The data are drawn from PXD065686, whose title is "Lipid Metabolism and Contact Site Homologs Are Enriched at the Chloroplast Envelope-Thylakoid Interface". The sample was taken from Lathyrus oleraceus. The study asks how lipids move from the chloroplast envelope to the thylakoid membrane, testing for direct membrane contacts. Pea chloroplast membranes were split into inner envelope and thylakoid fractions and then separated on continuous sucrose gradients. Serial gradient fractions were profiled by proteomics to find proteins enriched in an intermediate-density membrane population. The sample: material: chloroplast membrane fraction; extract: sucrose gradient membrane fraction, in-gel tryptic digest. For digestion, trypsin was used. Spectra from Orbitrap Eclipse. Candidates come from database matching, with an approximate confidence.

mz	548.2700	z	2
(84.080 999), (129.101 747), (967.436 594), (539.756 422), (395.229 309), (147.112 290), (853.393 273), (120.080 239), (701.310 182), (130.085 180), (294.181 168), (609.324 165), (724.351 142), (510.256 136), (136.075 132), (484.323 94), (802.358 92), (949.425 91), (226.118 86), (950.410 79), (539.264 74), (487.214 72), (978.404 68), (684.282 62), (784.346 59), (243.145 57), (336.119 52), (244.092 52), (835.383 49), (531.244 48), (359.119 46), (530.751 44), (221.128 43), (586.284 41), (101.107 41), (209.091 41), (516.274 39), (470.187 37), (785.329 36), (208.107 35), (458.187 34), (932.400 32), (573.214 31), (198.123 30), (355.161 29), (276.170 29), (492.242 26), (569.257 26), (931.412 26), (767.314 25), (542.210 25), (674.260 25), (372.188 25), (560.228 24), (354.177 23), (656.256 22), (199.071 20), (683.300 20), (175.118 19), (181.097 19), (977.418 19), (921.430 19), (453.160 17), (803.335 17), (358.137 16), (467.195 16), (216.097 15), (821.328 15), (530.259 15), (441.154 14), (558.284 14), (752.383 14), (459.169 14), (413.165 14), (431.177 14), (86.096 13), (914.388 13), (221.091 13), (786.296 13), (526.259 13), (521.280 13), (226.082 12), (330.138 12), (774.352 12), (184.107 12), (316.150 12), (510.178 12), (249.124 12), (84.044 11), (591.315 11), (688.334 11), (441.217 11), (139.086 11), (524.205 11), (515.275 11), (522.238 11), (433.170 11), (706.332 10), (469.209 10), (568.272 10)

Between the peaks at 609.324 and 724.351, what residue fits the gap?
The separation is 115.027, consistent with aspartate (D) at residue mass 115.027.

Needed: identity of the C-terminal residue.
Lysine (K)

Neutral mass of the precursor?
1094.525 Da, i.e. (m/z − 1.00728) × 2.

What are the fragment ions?
- 147.11: y1
- 294.18: y2
- 395.23: y3
- 510.26: y4
- 609.32: y5
- 724.35: y6
- 853.39: y7
- 967.44: y8
- 243.15: b2
- 372.19: b3
- 487.21: b4
- 586.28: b5
- 701.31: b6
- 802.36: b7
- 949.43: b8
- 129.10: y1-H2O
- 130.09: y1-NH3
- 276.17: y2-H2O
- 492.24: y4-H2O
- 591.32: y5-H2O
- 835.38: y7-H2O
- 950.41: y8-NH3
- 226.12: b2-NH3
- 354.18: b3-H2O
- 355.16: b3-NH3
- 470.19: b4-NH3
- 568.27: b5-H2O
- 569.26: b5-NH3
- 683.30: b6-H2O
- 684.28: b6-NH3
- 784.35: b7-H2O
- 785.33: b7-NH3
- 931.41: b8-H2O
- 932.40: b8-NH3
- 101.11: a1
- 558.28: a5
- 921.43: a8
- 539.26: precursor-H2O++
- 539.76: precursor-NH3++
- 216.10: internal NE-CO
- 221.13: internal TF-CO
- 226.08: internal NE-H2O
- 244.09: internal NE
- 249.12: internal TF
- 316.15: internal VDT
- 359.12: internal NED
- 431.18: internal DVDT
- 458.19: internal NEDV
- 459.17: internal EDVD
- 84.04: imm(E-H2O)
- 84.08: imm(K-NH3)
- 120.08: imm(F)

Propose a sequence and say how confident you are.
KNEDVDTFK (confidence 99%)

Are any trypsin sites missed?
1 found, after K1.

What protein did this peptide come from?
Uncharacterized protein (KIW84_042323, A0A9D4XFB2, Pisum sativum), residues 216 to 224.

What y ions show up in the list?
y1, y2, y3, y4, y5, y6, y7 and y8.